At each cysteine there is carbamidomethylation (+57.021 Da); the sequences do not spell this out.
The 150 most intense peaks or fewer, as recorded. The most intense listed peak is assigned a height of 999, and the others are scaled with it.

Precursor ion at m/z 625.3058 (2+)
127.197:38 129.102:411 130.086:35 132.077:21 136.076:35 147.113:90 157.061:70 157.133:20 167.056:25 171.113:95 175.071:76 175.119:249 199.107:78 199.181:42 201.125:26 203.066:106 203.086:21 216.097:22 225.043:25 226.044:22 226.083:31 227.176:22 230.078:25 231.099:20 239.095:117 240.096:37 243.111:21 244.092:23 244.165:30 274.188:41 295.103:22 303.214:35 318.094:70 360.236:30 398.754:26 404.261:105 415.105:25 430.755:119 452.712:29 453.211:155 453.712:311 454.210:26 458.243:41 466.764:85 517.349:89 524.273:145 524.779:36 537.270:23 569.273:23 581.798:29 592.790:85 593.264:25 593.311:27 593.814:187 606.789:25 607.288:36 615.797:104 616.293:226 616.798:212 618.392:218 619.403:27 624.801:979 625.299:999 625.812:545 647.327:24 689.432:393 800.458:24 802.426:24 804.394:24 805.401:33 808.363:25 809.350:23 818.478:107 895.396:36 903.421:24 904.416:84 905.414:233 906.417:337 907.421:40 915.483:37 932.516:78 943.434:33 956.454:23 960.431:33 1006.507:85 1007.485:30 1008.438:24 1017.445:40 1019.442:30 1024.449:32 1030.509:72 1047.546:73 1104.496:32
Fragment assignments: y1 (175.119); y2 (303.214); y3 (404.261); y4 (517.349); y5 (618.392); y6 (689.432); y7 (818.478); y8 (932.516); y8++ (466.764); y9 (1047.546); y9++ (524.273); y10++ (581.798); b2 (203.066); b3 (318.094); y7-H2O (800.458); y8-NH3 (915.483); y8-NH3++ (458.243); y9-NH3 (1030.509); b4-NH3 (415.105); a2 (175.071); prec-H2O++ (616.293); y9++ isotope (524.779); prec-H2O++ isotope (616.798)
Candidate: SDDNEATLTKR [0.99]
Elemental formula: C49H84N16O22
Monoisotopic mass: 1248.5946 Da
Precursor error: +1.9 ppm
Cleavages seen: 10 of 10
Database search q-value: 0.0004
Source protein: Adenylate kinase (ak2, A0A2B4RS52)
Protein positions: 200-210
Organism: Stylophora pistillata
Observed mass: 1248.597 Da

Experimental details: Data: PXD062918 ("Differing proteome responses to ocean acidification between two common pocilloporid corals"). This sample is of Stylophora pistillata origin. The sample: material: whole body tissue; treatment: seawater pCO2 ~480 ppm (control); time: 62 days; medium: seawater at 28 C; method: Q Exactive HF, label-free. Proteolysis: trypsin. Fragmentation = HCD.